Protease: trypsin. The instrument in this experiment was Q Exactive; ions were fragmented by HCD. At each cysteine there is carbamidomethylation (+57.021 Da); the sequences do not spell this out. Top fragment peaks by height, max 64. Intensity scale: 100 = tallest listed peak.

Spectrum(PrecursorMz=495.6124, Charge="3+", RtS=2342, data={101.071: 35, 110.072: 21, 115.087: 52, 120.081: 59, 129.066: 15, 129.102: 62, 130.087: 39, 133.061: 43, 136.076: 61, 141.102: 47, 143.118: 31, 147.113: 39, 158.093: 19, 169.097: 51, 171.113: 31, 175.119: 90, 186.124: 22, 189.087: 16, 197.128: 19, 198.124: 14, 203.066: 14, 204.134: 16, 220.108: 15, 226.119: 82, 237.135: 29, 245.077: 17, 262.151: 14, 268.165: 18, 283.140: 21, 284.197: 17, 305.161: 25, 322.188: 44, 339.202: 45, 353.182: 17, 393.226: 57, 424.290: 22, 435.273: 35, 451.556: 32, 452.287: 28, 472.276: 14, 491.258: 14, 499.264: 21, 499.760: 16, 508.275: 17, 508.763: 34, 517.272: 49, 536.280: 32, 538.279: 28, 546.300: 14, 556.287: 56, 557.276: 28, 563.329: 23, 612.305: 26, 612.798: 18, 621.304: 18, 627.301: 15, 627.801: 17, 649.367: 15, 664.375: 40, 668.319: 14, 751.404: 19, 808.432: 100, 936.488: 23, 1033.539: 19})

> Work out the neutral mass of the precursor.
M = (m/z − 1.00728) × 3 = 1483.815 Da.

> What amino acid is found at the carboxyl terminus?
Arginine (R).

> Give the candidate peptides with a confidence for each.
LGIPAPQGSTQLFR
Confidence in the match: 99%

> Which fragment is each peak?
101.071 -> imm Q; 120.081 -> imm F; 143.118 -> a2; 158.093 -> y1-NH3; 171.113 -> b2; 175.119 -> y1; 268.165 -> internal GIP; 283.140 -> internal PQG; 284.197 -> b3; 305.161 -> y2-NH3; 322.188 -> y2; 339.202 -> internal GIPA; 424.290 -> a5; 435.273 -> y3; 452.287 -> b5; 508.275 -> y9-H2O 2+; 508.763 -> y9-NH3 2+; 517.272 -> y9 2+; 546.300 -> y4-NH3; 563.329 -> y4; 664.375 -> y5; 751.404 -> y6; 808.432 -> y7; 936.488 -> y8; 1033.539 -> y9
Likely interfering peptide: VHLDAITSDDAGNIYAFR (4+, m/z 495.25): 237.135 -> b2; 393.226 -> y3; 536.280 -> b5; 556.287 -> y4; 649.367 -> b6